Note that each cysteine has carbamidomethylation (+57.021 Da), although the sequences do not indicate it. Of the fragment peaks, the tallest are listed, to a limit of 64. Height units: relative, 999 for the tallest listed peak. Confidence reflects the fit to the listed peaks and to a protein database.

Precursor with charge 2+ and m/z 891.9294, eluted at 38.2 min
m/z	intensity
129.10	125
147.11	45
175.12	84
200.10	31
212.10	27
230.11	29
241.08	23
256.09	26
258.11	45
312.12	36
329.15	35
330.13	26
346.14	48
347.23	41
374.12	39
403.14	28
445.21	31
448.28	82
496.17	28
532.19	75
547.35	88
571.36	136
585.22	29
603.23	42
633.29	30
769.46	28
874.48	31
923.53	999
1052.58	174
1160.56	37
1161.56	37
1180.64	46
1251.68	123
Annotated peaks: 175.12: y1 +R; 571.36: y5; 769.46: y7 +PT; 923.53: y9 +PG; 1052.58: y10 +E; 1180.64: y11 +Q; 1251.68: y12 +A; 403.14: b4; 532.19: b5 +E; 603.23: b6 +A; 256.09: b3-H2O; 585.22: b6-H2O; 200.10: internal AQ; 230.11: internal QE-CO; 258.11: internal QE; 312.12: internal EEA-H2O; 329.15: internal EAQ; 330.13: internal EEA; 374.12: internal DEE
Assignment: ASDEEAQEPGPTPSLVR (confidence 0.99)
Mods: none
Intensity explained: 75%
Measured neutral mass: 1781.844 Da

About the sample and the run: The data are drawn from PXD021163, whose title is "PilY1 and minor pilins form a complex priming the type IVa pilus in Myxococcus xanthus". Organism of origin: Myxococcus xanthus DK 1622. Conditions of this sample: strain: DK1622 derivative. The peptides come from proteins digested with trypsin. Run on Q Exactive.